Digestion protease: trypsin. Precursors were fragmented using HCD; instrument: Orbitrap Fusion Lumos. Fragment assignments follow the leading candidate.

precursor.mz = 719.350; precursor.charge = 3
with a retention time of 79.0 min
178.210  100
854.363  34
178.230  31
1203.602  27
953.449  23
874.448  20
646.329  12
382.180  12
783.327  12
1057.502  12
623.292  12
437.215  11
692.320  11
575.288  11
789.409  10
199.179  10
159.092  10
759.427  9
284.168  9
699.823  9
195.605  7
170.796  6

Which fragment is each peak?
y4 575.288
y5 646.329
y6 759.427
y7 874.448
y9 1203.602
b4 437.215
b5 623.292
b6 783.327
b7 854.363
b8 953.449
Imm-W 159.092

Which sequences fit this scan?
1. HGELWC[Carbamidomethyl]AVSK[GG]DIANWQK: 0.99

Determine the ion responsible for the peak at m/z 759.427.
m/z 759.427 is y6: the last 6 residues (IANWQK), charge 1+.

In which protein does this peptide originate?
Pre-mRNA-processing factor 6 (PRPF6, O94906), residues 908 to 924.

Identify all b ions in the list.
b4, b5, b6, b7 and b8.

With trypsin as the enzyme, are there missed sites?
Count: 0.